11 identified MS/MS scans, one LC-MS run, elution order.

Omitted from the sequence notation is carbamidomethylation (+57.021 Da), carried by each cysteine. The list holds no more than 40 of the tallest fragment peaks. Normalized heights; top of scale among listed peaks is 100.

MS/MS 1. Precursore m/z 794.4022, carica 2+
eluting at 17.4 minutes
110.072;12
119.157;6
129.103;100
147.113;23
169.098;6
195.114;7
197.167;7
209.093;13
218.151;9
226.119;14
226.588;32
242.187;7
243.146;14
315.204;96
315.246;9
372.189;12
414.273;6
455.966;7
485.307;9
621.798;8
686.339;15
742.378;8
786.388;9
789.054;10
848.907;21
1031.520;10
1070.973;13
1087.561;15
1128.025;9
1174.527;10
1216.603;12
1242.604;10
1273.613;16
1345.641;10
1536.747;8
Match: NKEEGEESTVAVPAK - secure
Error: +7.0 ppm | Intensity explained: 59% | Bond coverage: 8 of 14 | Source protein: DUF2996 family protein (NDHV, A8MR59) | Protein positions: 62-76 | Observed mass: 1586.790 Da
Marked peaks:
129.103	y1-H2O
147.113	y1
169.098	int PA
218.151	y2
226.119	b2-NH3
243.146	b2
315.204	y3
372.189	b3
414.273	y4
485.307	y5
1087.561	y11
1174.527	b11
1216.603	y12
1345.641	y13

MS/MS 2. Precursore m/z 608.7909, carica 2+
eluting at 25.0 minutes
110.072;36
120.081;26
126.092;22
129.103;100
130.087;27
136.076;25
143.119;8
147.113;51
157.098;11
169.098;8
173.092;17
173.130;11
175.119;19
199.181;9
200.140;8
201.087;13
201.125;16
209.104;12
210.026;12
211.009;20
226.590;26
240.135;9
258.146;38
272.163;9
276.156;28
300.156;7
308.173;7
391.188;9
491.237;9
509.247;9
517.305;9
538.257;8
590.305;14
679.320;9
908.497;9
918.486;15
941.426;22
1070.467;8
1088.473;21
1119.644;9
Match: KGFNTMFDEK - secure
Error: +6.4 ppm | Intensity explained: 49% | Bond coverage: 5 of 9 | Observed mass: 1215.567 Da
Marked peaks:
120.081	imm F
129.103	y1-H2O
130.087	y1-NH3
147.113	y1
169.098	b2-NH3
258.146	y2-H2O
276.156	y2
391.188	y3
538.257	y4
679.320	b6
941.426	b8
1070.467	b9
1088.473	y9

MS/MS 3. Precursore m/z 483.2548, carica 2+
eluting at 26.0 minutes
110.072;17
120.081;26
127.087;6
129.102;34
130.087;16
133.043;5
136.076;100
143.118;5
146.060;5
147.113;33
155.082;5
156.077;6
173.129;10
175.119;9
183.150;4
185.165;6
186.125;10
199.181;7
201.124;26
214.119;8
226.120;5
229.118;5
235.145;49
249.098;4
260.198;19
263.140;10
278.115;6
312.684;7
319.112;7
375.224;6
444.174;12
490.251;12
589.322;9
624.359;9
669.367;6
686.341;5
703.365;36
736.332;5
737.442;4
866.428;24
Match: VYNVDDLK - secure
Error: +8.8 ppm | Intensity explained: 72% | Bond coverage: 7 of 7 | Observed mass: 964.495 Da
Marked peaks:
129.102	y1-H2O
130.087	y1-NH3
136.076	imm Y
147.113	y1
186.125	int NV-CO
201.124	int DL-CO
214.119	int NV
229.118	int DL
235.145	a2
260.198	y2
263.140	b2
278.115	int YN
375.224	y3
444.174	int NVDD
490.251	y4
589.322	y5
686.341	y6-NH3
703.365	y6
866.428	y7

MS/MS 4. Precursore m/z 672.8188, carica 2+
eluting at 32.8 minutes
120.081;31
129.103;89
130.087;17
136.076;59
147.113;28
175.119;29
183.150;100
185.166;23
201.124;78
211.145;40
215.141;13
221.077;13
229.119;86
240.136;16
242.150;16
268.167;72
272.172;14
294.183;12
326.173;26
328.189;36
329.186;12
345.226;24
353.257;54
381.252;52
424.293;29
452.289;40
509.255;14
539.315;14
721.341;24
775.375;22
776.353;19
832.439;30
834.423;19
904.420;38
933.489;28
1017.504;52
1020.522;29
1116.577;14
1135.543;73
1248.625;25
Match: (pyro)-QKTDLEDELDR - probable
Error: +1.9 ppm | Intensity explained: 5% | Bond coverage: 3 of 10 | Observed mass: 1343.623 Da
Marked peaks:
175.119	y1
240.136	b2
776.353	y6
Further peaks fit a co-eluting peptide: DLVIESHDAAFK (2+, m/z 672.85): y1 147.113, b2 229.119, y2 294.183, b3 328.189, y7 775.375, y8 904.420, y9 1017.504

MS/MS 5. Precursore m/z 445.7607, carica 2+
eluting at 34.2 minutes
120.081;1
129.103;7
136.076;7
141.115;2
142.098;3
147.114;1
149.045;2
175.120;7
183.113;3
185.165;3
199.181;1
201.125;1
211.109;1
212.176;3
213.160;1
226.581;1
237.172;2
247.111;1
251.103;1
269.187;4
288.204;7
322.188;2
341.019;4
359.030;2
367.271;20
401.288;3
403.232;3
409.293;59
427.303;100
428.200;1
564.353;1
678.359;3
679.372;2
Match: LVIQDFR - probable
Error: +5.3 ppm | Intensity explained: 7% | Bond coverage: 3 of 6 | Source protein: Serine/threonine-protein kinase VIK (VIK, Q9XI87) | Protein positions: 200-206 | Observed mass: 889.507 Da
Marked peaks:
120.081	imm F
175.120	y1
185.165	a2
213.160	b2
322.188	y2
678.359	y5

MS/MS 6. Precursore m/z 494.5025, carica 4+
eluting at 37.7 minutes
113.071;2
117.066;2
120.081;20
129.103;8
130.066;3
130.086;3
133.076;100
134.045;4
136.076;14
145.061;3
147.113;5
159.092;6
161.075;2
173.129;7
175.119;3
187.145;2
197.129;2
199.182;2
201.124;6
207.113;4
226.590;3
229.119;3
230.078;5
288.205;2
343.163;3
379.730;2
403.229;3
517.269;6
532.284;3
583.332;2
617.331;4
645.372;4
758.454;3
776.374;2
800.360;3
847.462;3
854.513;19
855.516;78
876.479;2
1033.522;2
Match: SGSFYSLSLWGKEEEKK - probable
Error: +3.8 ppm | Intensity explained: 22% | Bond coverage: 5 of 16 | Source protein: NAD(P)H-quinone oxidoreductase subunit 5, chloroplastic (ndhF, P56752) | Protein positions: 470-486 | Observed mass: 1973.981 Da
Marked peaks:
117.066	a2
120.081	imm F
129.103	y1-H2O
130.086	y1-NH3
136.076	imm Y
145.061	b2
147.113	y1
159.092	imm W
517.269	y8²⁺
617.331	y10²⁺
847.462	y7
1033.522	y8

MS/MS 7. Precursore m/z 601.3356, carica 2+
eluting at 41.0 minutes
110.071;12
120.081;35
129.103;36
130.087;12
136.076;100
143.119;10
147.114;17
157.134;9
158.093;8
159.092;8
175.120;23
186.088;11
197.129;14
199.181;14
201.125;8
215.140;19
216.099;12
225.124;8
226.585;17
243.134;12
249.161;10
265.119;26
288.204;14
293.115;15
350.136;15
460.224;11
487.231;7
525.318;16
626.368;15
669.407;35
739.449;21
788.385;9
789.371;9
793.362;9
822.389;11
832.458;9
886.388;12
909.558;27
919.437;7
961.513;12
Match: YEGLLTPVGPR - secure
Error: +5.3 ppm | Intensity explained: 39% | Bond coverage: 6 of 10 | Observed mass: 1200.657 Da
Marked peaks:
136.076	imm Y
158.093	y1-NH3
175.120	y1
265.119	a2
293.115	b2
350.136	b3
525.318	y5
626.368	y6
739.449	y7
909.558	y9

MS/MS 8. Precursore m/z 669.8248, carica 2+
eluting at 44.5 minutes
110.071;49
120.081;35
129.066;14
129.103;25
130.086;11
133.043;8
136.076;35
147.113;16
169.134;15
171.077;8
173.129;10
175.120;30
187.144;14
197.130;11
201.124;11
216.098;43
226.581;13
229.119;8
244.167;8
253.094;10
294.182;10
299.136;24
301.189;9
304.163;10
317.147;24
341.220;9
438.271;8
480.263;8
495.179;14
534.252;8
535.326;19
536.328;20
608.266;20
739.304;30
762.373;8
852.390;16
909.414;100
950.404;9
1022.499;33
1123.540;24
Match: TNTLGLMLCCR - secure
Error: +7.2 ppm | Intensity explained: 47% | Bond coverage: 8 of 10 | Observed mass: 1337.635 Da
Marked peaks:
133.043	imm C(cam)
175.120	y1
216.098	b2
299.136	b3-H2O
317.147	b3
495.179	y3
608.266	y4
739.304	y5
852.390	y6
909.414	y7
1022.499	y8
1123.540	y9

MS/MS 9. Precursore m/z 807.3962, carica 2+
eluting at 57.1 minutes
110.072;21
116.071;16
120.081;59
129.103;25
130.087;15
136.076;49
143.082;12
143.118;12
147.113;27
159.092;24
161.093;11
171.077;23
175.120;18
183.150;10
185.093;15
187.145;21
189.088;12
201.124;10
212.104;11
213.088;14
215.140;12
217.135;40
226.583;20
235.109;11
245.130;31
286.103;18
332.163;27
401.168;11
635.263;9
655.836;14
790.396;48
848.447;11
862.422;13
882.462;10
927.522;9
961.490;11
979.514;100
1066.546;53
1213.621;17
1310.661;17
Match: STDPFSPTSAFESLK - secure
Error: +9.8 ppm | Intensity explained: 64% | Bond coverage: 7 of 14 | Observed mass: 1612.778 Da
Marked peaks:
120.081	imm F
129.103	y1-H2O
130.087	y1-NH3
147.113	y1
161.093	a2
171.077	b2-H2O
185.093	int SP
189.088	b2
201.124	int SL
213.088	int DP
217.135	int PF-CO
235.109	int FS
245.130	int PF
286.103	b3-H2O
332.163	int PFS
401.168	b4
635.263	b6
655.836	y12²⁺
882.462	y8
979.514	y9
1066.546	y10
1213.621	y11
1310.661	y12

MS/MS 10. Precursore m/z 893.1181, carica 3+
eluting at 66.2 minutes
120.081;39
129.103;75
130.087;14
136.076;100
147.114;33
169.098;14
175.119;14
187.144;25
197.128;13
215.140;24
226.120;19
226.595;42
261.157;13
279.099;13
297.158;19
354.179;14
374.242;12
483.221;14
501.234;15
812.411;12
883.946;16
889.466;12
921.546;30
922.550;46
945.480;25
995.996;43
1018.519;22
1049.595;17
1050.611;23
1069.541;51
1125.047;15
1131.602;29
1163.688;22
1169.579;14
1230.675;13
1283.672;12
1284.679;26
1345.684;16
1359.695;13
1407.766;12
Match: VSGPAQFTTSGDVAEVIEELRTENK - probable
Error: +3.1 ppm | Intensity explained: 46% | Bond coverage: 9 of 24 | Observed mass: 2676.332 Da
Marked peaks:
120.081	imm F
129.103	y1-H2O
130.087	y1-NH3
147.114	y1
169.098	b2-H2O
226.120	b3-H2O
261.157	y2
297.158	int PAQ
354.179	int GPAQ
889.466	y7
945.480	y17²⁺
995.996	y18²⁺
1018.519	y8
1069.541	y19²⁺
1125.047	y20-NH3²⁺
1131.602	y9
1230.675	y10

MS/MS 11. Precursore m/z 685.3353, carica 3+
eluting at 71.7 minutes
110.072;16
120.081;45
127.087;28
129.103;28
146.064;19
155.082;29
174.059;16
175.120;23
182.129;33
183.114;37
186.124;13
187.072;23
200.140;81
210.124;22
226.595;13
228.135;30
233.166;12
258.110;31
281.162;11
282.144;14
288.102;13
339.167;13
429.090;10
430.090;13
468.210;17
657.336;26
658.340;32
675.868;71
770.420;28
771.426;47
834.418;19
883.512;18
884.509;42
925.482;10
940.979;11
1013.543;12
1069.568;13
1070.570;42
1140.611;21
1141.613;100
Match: (ac)-MNVDEEIQKLEEEIHR - probable
Error: +2.7 ppm | Intensity explained: 12% | Bond coverage: 5 of 15 | Observed mass: 2052.984 Da
Marked peaks:
110.072	imm H
146.064	a1
174.059	b1
175.120	y1
288.102	b2
834.418	y13²⁺
925.482	y7
940.979	y15²⁺
Further peaks fit a co-eluting peptide: QVAGEILSFFTR (2+, m/z 684.37): b2 228.135, y5 657.336, y6 770.420, y7 883.512, y9 1069.568, y10 1140.611

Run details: The sample material stems from Arabidopsis thaliana. The study asks how state transitions affect thylakoid protein turnover in Arabidopsis. In vivo 15N labelling was used to measure turnover rates in wild type Col-0 and in stn7-1 and tap38-1 knockout mutants, which are locked in State I and State II respectively. Only two wild-type runs, at labelling time points T0 and T1, are present here. Recorded for this sample: strain: Col-0; genotype: wild type; treatment: 15N metabolic labelling. The sample was digested using trypsin. The instrument was Orbitrap Exploris 240, and the fragmentation method was HCD.